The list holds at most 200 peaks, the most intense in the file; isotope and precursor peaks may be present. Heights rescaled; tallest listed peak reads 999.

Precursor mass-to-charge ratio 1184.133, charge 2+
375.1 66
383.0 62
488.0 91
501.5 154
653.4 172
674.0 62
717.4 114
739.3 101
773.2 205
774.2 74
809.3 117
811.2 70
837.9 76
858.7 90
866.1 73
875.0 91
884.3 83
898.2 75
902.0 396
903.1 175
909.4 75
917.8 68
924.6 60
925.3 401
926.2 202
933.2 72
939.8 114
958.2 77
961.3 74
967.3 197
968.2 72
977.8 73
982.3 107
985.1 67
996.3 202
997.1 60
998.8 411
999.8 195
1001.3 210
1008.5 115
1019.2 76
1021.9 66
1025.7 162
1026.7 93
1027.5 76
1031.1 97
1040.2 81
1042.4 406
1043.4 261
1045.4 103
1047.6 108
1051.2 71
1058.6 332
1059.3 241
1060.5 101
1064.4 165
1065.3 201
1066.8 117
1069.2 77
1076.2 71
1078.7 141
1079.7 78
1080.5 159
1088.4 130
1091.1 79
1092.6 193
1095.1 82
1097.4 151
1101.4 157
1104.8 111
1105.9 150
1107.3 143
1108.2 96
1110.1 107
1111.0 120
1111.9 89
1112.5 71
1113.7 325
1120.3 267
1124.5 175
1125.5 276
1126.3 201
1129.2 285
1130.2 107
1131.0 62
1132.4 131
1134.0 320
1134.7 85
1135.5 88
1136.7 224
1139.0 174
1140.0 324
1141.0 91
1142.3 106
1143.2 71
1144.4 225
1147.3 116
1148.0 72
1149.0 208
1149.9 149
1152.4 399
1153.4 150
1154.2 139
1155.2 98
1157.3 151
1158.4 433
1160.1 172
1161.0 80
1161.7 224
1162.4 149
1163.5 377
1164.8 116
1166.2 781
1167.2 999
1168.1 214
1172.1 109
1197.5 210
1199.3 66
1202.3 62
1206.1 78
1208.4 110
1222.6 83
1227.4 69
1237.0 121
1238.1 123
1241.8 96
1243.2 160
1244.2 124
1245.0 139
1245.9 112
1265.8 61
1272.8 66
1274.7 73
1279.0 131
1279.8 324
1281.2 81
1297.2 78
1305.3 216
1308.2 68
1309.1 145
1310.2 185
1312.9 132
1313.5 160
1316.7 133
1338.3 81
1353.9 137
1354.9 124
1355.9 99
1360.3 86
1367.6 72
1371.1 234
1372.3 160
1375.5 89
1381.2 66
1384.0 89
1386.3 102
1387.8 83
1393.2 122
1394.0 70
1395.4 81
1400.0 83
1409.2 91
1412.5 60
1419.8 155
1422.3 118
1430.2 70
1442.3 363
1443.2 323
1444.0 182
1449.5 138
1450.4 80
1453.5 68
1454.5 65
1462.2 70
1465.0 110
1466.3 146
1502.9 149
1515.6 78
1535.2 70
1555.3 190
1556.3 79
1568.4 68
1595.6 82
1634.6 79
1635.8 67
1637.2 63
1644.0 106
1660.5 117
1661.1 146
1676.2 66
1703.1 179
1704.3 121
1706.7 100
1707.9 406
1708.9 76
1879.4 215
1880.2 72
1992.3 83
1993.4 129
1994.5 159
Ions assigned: y3 375.1 | y4 488.0 | y7 773.2 | y7 iso1 774.2 | y8-H2O 884.3 | y8 902.0 | y8 iso1 903.1 | b9 925.3 | b9 iso1 926.2 | b10 996.3 | b10 iso1 997.1 | y19++ 998.8 | y9 1001.3 | y20++ 1042.4 | y10 1058.6 | b11-NH3 1107.3 | b11-NH3 iso1 1108.2 | b11 1124.5 | y11 1129.2 | y11 iso1 1130.2 | y12 1243.2 | y12 iso1 1244.2 | y14 1442.3 | y14 iso1 1443.2 | b17-NH3 1634.6
Matches:
1. ALVSPAC(cam)LIAQNAGVEGEVIVEK, almost certain, 99%
Modified residues: carbamidomethylation on C7 | Theoretical neutral mass: 2366.2515 Da | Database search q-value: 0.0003 | Order not shown by the fragments: A1-V3, P5-I9, G17-V19, V21-K23

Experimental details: Proteins were cut into peptides with trypsin. Peptide fragmentation: CID. Fragment tolerance: 0.5 m/z.